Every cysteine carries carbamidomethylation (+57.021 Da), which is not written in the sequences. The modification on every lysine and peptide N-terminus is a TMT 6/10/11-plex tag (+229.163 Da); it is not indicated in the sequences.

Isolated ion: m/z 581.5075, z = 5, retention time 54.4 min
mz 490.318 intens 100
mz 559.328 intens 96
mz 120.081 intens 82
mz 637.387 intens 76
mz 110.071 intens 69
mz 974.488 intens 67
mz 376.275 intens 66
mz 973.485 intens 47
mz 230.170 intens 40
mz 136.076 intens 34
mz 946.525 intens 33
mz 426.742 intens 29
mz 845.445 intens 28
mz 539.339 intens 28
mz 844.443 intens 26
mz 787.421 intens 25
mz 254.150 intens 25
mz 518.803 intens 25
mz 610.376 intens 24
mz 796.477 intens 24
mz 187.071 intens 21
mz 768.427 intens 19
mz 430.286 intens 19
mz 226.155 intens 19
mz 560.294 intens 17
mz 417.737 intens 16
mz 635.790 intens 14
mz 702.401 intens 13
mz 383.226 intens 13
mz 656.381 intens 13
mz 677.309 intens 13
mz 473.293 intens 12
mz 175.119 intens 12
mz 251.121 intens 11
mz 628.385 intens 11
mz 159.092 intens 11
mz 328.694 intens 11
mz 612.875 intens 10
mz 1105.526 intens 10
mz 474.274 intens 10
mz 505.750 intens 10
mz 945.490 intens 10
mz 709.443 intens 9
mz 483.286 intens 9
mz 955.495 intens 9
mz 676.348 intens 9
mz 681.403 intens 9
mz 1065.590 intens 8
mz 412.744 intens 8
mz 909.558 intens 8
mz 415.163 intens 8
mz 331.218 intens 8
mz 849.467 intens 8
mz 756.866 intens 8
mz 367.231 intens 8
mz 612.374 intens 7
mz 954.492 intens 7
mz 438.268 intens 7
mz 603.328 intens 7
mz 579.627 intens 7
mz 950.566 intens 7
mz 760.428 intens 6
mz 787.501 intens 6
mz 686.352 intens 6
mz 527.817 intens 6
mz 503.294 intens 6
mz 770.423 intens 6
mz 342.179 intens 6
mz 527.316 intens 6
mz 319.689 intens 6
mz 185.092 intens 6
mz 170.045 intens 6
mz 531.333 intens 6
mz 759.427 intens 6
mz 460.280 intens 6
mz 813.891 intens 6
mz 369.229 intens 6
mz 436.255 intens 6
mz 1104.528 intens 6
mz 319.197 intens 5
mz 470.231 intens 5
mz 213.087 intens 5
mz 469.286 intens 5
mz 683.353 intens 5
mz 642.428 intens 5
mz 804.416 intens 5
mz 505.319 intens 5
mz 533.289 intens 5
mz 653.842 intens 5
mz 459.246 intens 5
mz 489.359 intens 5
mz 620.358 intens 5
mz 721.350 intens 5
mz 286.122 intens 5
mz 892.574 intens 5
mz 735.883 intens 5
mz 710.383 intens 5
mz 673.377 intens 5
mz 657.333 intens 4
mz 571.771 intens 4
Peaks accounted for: 376.275 = y1+; 539.339 = y2+; 702.401 = y3+; 849.467 = y4+; 946.525 = y5+; 721.350 = y9++; 756.866 = y10++; 813.891 = y11++; 628.385 = b4+; 383.226 = b5++; 426.742 = b6++; 483.286 = b7++; 518.803 = b8++; 610.376 = b4-H2O+; 417.737 = b6-H2O++; 474.274 = b7-H2O++; 844.443 = b14-H2O++; 331.218 = a1+; 430.286 = a2+; 110.071 = immonium H; 120.081 = immonium F; 136.076 = immonium Y; 230.170 = whole tag
Sequence: EVLGHSIAQLNAENDHPFYYK, near certain
Mods: only the fixed ones
Mass error: -0.3 ppm
Matched intensity: 36%
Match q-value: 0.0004
From protein: Kininogen-1 (Kng1, O08677)
Protein's organism: Mus musculus
Neutral mass: 2902.501 Da
Stretches of unproven order: E1-G4, Q9-L10, E13-H16
Likely also present: TVEPMGEMFNK (3+), giving 490.318 = y2+; 559.328 = b3+; 637.387 = y3+; 656.381 = b4+; 768.427 = y4+; 787.421 = b5+; 954.492 = y6+; 973.485 = b7+; 1104.528 = b8+

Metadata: Species: Mus musculus. Recorded for this sample: strain: C57BL/6N; sex: male and female mixed in TMT set. The proteins underwent trypsin digestion. Data were collected with HCD fragmentation on Orbitrap Exploris 240.